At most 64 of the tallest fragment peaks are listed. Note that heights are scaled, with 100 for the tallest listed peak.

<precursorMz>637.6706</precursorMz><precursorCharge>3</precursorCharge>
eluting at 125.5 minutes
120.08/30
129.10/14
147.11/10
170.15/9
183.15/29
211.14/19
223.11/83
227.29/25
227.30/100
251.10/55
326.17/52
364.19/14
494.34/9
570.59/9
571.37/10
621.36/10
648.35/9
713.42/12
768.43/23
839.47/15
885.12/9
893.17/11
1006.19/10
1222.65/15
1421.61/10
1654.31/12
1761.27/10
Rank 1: SYLPIDPATNAFFDLVK (90%)
Modified residues: none; Monoisotopic mass: 1909.9826 Da; Mass error: +3.9 ppm; Share of listed intensity explained: 60%; Bonds covered: 7 of 16; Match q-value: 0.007; Order not fixed by the main ion series: S1-Y2, P4-D6, P7-N10, F13-V16
Interpreted peaks: y1 +K 147.11; y5 621.36; y6 +F 768.43; y7 +A 839.47; y11 1222.65; b2 +SY 251.10; b3 +L 364.19; y1-H2O 129.10; a2 223.11; int. LP-CO 183.15; int. LP 211.14; int. PID 326.17; immonium F 120.08

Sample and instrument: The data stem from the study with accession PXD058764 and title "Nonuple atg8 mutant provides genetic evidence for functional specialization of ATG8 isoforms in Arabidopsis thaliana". This one is from Arabidopsis thaliana. Conditions of this sample: strain: Col-0; material: seedlings, 7-day-old; extract: streptavidin pull-down of biotinylated proteins, on-bead trypsin digest. The digest was prepared with trypsin. Instrument: Orbitrap Exploris 480; fragmentation: HCD.